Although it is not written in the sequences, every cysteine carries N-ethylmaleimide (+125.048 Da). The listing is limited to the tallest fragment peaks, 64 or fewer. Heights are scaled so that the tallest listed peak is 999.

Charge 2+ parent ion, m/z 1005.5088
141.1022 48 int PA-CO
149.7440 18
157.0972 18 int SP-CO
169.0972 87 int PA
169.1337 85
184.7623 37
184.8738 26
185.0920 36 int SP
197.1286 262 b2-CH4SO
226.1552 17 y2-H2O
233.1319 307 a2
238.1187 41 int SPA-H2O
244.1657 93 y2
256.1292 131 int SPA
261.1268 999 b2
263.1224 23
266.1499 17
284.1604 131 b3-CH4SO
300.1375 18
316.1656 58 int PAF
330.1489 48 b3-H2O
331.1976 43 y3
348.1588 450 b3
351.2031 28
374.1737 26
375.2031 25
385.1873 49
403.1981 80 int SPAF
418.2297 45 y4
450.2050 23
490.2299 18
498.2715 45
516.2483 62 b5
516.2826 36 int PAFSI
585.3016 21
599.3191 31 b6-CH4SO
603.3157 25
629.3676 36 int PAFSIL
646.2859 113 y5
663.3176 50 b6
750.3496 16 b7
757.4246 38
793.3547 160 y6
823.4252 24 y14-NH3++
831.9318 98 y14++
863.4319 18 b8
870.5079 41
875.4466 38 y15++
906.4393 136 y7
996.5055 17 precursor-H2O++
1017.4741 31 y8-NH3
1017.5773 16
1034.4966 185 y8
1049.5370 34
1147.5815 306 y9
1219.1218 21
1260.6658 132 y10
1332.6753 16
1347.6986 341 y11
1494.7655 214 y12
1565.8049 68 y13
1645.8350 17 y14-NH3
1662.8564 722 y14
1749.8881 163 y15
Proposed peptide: M[Oxidation]LSPAFSILQLFCSSPK
Match probability: 99%
Molecular formula: C92H144N20O26S2 | Calculated monoisotopic mass: 2009.0002 Da | Mass error: +1.4 ppm | Share of listed intensity explained: 90% | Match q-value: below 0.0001 | Residues whose order the peaks leave open: M1-L2, P16-K17

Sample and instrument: Taxonomy: Drosophila melanogaster. Conditions of this sample: strain: S2R+; material: cells; genotype: control knockdown (lacZ dsRNA). The peptides result from digestion with trypsin. Precursors were fragmented using HCD; instrument: Q Exactive Plus.